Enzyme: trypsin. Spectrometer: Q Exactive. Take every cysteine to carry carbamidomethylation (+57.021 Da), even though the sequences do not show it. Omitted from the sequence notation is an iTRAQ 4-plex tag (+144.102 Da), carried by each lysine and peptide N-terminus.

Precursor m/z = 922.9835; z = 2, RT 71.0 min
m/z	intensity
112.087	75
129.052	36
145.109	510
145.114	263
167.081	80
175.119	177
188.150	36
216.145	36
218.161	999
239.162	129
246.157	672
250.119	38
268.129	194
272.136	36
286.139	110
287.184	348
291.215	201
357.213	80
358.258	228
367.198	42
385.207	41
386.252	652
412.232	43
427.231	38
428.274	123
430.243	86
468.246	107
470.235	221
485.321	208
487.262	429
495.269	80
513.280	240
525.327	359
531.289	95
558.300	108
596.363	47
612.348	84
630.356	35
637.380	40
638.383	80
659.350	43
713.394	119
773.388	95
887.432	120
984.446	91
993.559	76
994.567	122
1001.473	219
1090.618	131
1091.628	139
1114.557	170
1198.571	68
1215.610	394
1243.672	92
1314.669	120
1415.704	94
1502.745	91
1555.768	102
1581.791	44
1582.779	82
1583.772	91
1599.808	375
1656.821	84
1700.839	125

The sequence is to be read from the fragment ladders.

The precursor appears at m/z 922.9835 with charge 2+; its neutral mass is 1843.952 Da.

y series, C-terminal residue first, counted from water plus a proton (19.018):
y1 175.119: +156.101 = R
y? 487.262: +312.143 = a gap that this step does not resolve
y? 558.300: +71.038 = A
y? 659.350: +101.050 = T
y? 773.388: +114.038 = N
y? 887.432: +114.044 = N
y? 1001.473: +114.041 = N
y? 1114.557: +113.084 = L/I
y? 1215.610: +101.053 = T
y? 1314.669: +99.059 = V
y? 1502.745: +188.076 = tentatively G + M, or S + T, order unknown
y? 1599.808: +97.063 = P
MH+ exceeds the last y ion by 245.15, corresponding to T with the terminal +144.10

Start at 1.007 (a proton) and follow the b series from the N-terminus:
b1 246.157: +245.150 = T with the terminal +144.10
b3 430.243: +184.086 = tentatively P + S, order unknown
b4 531.289: +101.046 = T
b5 630.356: +99.067 = V

Joining the ladders at b 430.243 and y 1502.745: 87.02 = S

So far the sequence reads TPSTVTLNNNTA<gap 312.143>R, with masses in place of the unread parts. Mass does not tell L from I, so L stands for either.

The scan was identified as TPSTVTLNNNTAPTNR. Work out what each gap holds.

312.143 = PTN (calculated 312.143)
Its calculated mass is 1843.951 Da, and the precursor gives 1843.952.

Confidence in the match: almost certain, 99%
Fragment ions: {"Imm-R-NH3": 112.087, "whole tag": 145.109, "y1": 175.119, "a1": 218.161, "b1": 246.157, "int PST-H2O": 268.129, "y2-NH3": 272.136, "int PST": 286.139, "int PSTV": 385.207, "b3-H2O": 412.232, "b3": 430.243, "y4-NH3": 470.235, "y4": 487.262, "b4-H2O": 513.280, "b4": 531.289, "y5": 558.300, "b5-H2O": 612.348, "b5": 630.356, "y6": 659.350, "b6-H2O": 713.394, "y7": 773.388, "y8": 887.432, "y9-NH3": 984.446, "y9": 1001.473, "y10": 1114.557, "y11-NH3": 1198.571, "y11": 1215.610, "y12": 1314.669, "y14": 1502.745, "y15-H2O": 1581.791, "y15-NH3": 1582.779, "y15-NH3 13C": 1583.772, "y15": 1599.808}